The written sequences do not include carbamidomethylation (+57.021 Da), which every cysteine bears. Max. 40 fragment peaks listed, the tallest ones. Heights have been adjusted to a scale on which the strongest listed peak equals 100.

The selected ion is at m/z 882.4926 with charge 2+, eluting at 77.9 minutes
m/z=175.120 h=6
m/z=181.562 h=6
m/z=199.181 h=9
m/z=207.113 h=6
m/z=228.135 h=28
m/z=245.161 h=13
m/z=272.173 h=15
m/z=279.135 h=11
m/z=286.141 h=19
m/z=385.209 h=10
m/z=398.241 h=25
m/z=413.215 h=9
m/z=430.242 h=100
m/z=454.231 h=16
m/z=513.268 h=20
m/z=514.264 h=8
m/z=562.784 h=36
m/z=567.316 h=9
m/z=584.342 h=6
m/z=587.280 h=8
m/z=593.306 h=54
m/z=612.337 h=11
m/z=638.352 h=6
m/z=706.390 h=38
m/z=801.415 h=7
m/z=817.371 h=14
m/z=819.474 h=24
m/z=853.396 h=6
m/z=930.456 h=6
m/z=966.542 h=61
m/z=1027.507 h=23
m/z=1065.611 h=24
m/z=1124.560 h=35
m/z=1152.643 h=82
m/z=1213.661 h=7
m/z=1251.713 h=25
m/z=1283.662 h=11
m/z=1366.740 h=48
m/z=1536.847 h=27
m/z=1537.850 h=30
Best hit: GK(+42.01)K(+42.01)DVSVFILYPTGR
Estimated confidence: good, 90%
Calculated mass: 1762.9618 Da | Share of listed intensity explained: 72% | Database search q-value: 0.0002 | Protein: Threonine synthase (THR4, P16120) | Taxon: Saccharomyces cerevisiae | Precursor neutral mass: 1762.971 Da
Peak identities: 175.120 (y1), 430.242 (y4), 593.306 (y5), 706.390 (y6), 819.474 (y7), 966.542 (y8), 1065.611 (y9), 1152.643 (y10), 1251.713 (y11), 1366.740 (y12), 1536.847 (y13), 228.135 (b2), 398.241 (b3), 513.268 (b4), 612.337 (b5), 413.215 (y4-NH3), 584.342 (a5), 286.141 (int. K(+42.01)D), 385.209 (int. K(+42.01)DV), 1537.850 (y13 isotope)

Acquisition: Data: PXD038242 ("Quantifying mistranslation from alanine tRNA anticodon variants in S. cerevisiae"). Sample from Saccharomyces cerevisiae. Experimental condition: material: cells; medium: medium lacking leucine and uracil. Proteolytic enzyme: trypsin. Instrument used: Orbitrap Eclipse. Fragmentation used: HCD.